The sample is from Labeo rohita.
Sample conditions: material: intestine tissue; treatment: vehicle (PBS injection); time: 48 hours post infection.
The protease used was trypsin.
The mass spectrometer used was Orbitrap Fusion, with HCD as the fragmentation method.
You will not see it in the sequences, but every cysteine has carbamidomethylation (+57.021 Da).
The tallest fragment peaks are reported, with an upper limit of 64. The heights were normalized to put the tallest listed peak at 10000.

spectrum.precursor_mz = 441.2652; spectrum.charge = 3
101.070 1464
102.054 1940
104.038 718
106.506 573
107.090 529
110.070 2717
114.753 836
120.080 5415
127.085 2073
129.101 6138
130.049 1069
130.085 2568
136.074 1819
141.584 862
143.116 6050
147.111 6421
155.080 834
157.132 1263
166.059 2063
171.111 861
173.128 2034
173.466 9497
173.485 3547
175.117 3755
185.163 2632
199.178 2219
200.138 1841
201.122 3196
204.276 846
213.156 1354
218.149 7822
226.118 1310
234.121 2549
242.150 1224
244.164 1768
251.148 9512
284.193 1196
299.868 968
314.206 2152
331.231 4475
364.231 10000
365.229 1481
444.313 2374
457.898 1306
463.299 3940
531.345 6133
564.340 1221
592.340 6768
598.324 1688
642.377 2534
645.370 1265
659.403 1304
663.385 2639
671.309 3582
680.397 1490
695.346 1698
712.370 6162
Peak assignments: 147.111 (y1 +K), 218.149 (y2 +A), 331.231 (y3 +I), 444.313 (y4 +L), 531.345 (y5 +S), 659.403 (y6 +Q), 251.148 (b2 +IH), 364.231 (b3 +L), 463.299 (b4 +V), 592.340 (b5 +E), 129.101 (y1-H2O), 130.085 (y1-NH3), 200.138 (y2-H2O), 201.122 (y2-NH3), 314.206 (y3-NH3), 642.377 (y6-NH3), 645.370 (b6-H2O), 185.163 (LV-CO internal), 213.156 (LV internal), 101.070 (immonium Q), 102.054 (immonium E), 110.070 (immonium H)
Possible sequences:
1. IHLVEAQSLIAK, confident
Formula: C60H104N16O17
Precursor error: -2.1 ppm
Bonds covered: 10 of 11
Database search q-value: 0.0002
Order not shown by the fragments: I1-H2